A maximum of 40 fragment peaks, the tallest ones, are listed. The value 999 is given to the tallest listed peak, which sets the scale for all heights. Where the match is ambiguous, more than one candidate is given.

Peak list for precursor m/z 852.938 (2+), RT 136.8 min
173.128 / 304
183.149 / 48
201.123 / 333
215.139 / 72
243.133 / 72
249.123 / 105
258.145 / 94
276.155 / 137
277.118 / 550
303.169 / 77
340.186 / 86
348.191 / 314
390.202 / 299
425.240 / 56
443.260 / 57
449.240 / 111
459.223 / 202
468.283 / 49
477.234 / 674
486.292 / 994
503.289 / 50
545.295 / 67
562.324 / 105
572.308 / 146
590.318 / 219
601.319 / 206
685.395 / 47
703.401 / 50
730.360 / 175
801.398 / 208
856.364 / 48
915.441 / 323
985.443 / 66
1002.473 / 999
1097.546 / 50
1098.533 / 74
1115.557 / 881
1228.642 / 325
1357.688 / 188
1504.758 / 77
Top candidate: SLFEILSNAEDPIEK
Estimated confidence: 0.99
Alternative assignments: -
Formula: C76H121N17O27
Monoisotopic mass: 1703.8618 Da
Backbone bonds with an ion: 11 of 14
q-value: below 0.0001
Fragment assignments: y9 at 1002.473 | y4 at 486.292 | y10 at 1115.557 | b4 at 477.234 | internal FE at 277.118 | b2 at 201.123 | y11 at 1228.642 | y8 at 915.441 | b3 at 348.191 | a2 at 173.128 | internal LFE at 390.202 | b5 at 590.318 | y7 at 801.398 | y5 at 601.319 | b4-H2O at 459.223 | y12 at 1357.688 | y6 at 730.360 | b5-H2O at 572.308 | y2 at 276.155 | a4 at 449.240 | a5 at 562.324 | internal FE-CO at 249.123 | y2-H2O at 258.145 | internal PIE at 340.186 | y13 at 1504.758 | y10-NH3 at 1098.533 | internal EI at 243.133 | internal EI-CO at 215.139 | y9-NH3 at 985.443 | y10-H2O at 1097.546 | b6 at 703.401 | internal LFEI at 503.289 | y4-H2O at 468.283 | b6-H2O at 685.395

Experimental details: Species: Aquifex aeolicus. Recorded for this sample: strain: VF5; material: cells; medium: SME mineral medium with thiosulfate under H2/CO2; time: late exponential phase; extract: total protein extract (5% SDS), S-Trap digestion. enzyme=trypsin. Spectra were recorded on Q Exactive using HCD fragmentation.